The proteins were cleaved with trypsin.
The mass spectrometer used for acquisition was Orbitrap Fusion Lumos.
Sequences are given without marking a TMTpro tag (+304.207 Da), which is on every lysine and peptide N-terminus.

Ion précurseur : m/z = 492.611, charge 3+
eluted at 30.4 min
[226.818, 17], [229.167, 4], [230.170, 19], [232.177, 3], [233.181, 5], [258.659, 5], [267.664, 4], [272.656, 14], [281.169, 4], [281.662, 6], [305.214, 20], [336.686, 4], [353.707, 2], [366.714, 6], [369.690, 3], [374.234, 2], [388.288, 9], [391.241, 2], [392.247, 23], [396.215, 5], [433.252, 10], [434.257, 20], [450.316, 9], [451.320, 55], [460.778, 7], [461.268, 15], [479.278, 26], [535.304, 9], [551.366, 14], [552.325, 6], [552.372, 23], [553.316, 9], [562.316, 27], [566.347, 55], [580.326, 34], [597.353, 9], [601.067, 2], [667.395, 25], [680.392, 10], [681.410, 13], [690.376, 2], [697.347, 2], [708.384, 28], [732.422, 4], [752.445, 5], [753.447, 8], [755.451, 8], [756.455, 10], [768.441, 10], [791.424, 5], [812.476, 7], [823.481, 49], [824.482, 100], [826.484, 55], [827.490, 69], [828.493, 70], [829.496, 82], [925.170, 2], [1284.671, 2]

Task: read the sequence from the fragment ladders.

The precursor ion at m/z 492.611 carries charge 3+, so its neutral mass is 1474.811 Da.

Take water plus a proton (19.018) as the start and read the y series from the C-terminus:
y1 451.320: +432.302 = K(+304.21)
y2 566.347: +115.027 = D
y3 667.395: +101.048 = T
y4 768.441: +101.046 = T
MH+ - last y ion: 707.38 = an open gap

The b-ion series, read from the N-terminus, with a start of 1.007 (one proton):
b1 392.247: +391.240 = S with the terminal +304.21
b2 479.278: +87.031 = S
b3 580.326: +101.048 = T
b4 708.384: +128.058 = Q

The peptide matched here is SSTQTTDK; its mass is calculated as 1474.812 Da.

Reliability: high
Marked peaks:
305.214,tag ion
392.247,b1
451.320,y1
461.268,b2-18
479.278,b2
552.325,a3
562.316,b3-18
566.347,y2
580.326,b3
667.395,y3
680.392,a4
690.376,b4-18
708.384,b4
768.441,y4
791.424,b5-18